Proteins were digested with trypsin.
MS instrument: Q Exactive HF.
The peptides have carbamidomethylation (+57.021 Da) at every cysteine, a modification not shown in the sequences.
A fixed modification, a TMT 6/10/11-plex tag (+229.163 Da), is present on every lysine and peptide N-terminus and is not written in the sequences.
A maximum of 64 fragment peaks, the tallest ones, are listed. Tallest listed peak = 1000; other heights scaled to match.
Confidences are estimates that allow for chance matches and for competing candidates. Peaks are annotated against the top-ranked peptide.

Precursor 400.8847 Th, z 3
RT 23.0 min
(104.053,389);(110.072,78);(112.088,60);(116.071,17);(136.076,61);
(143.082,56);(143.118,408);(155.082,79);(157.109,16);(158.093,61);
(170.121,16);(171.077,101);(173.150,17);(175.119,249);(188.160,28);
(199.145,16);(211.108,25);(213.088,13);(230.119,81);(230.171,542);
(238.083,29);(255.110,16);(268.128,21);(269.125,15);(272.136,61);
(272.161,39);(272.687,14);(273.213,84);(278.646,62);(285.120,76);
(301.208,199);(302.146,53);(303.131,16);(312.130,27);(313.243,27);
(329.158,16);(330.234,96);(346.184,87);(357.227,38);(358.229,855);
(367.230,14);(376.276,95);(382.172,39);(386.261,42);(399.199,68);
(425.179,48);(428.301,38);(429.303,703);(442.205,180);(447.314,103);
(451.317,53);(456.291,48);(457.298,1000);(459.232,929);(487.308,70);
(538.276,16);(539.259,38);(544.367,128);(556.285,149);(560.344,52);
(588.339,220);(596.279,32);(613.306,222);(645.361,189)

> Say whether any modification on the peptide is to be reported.
Reportable modification: yes; oxidation on P7.

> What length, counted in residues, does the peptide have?
Residues: 10.

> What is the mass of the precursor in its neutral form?
1199.632 Da, where the mass equals 3 times (m/z − 1.00728).

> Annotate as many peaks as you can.
104.053 immonium M | 112.088 immonium R-NH3 | 143.082 internal P(ox)G-CO | 155.082 internal GP | 157.109 y1-H2O | 158.093 y1-NH3 | 171.077 internal P(ox)G | 175.119 y1 | 211.108 internal PP(ox) | 230.119 y4^2+ | 230.171 whole tag | 268.128 internal GPP(ox) | 272.136 y2-NH3 | 273.213 a1 | 278.646 y5^2+ | 285.120 internal P(ox)GN | 301.208 b1 | 329.158 y3-NH3 | 330.234 a2 | 346.184 y3 | 358.229 b2 | 382.172 internal PP(ox)GN | 429.303 a3 | 442.205 y4-NH3 | 457.298 b3 | 459.232 y4 | 539.259 y5-NH3 | 556.285 y5 | 560.344 a4 | 588.339 b4 | 596.279 y6-NH3 | 613.306 y6 | 645.361 b5

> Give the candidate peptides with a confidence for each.
AGVMGPP(ox)GNR - highly likely, 85%; or anything else - less likely, 15%

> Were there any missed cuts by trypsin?
No, none.

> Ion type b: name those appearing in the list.
b1, b2, b3, b4 and b5.

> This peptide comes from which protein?
Collagen alpha-2(I) chain (Col1a2, Q01149), residues 420 to 429.